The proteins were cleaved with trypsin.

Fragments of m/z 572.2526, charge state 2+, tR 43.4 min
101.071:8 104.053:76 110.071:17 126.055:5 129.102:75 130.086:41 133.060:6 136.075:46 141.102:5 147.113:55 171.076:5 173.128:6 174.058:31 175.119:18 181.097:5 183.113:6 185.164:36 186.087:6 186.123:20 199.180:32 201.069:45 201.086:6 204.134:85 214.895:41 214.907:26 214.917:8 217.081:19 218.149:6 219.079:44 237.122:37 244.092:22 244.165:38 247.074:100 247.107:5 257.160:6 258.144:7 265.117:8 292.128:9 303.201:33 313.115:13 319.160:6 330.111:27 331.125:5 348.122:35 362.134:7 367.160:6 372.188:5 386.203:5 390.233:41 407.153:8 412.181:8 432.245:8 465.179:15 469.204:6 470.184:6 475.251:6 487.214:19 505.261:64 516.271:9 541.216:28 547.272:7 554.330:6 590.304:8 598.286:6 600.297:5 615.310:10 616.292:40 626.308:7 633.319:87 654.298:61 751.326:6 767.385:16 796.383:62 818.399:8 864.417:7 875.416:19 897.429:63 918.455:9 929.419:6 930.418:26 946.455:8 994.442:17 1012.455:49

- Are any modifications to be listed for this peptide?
  No reportable modification.

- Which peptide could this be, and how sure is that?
  MDTYQDSVGK, probability 99%

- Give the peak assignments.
  * 247.07 = b2+
* 633.32 = y6+
* 204.13 = y2+
* 104.05 = M immonium
* 129.10 = y1-H2O+
* 505.26 = y5+
* 897.43 = y8+
* 796.38 = y7+
* 147.11 = y1+
* 1012.46 = y9+
* 136.08 = Y immonium
* 219.08 = a2+
* 130.09 = y1-NH3+
* 390.23 = y4+
* 616.29 = y6-NH3+
* 237.12 = internal-TY-CO
* 348.12 = b3+
* 303.20 = y3+
* 330.11 = b3-H2O+
* 244.09 = internal-QD
* 186.12 = y2-H2O+
* 217.08 = internal-DT
* 994.44 = y9-H2O+
* 313.12 = internal-QDS-H2O
* 615.31 = y6-H2O+
* 292.13 = internal-YQ
* 101.07 = Q immonium
* 265.12 = internal-TY
* 407.15 = internal-YQD
* 247.11 = internal-TY-H2O
* 331.13 = internal-QDS

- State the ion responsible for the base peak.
  The ion b2+ accounts for m/z 247.074: the first 2 residues (MD), charge 1+.

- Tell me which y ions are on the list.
  y1, y2, y3, y4, y5, y6, y7, y8 and y9.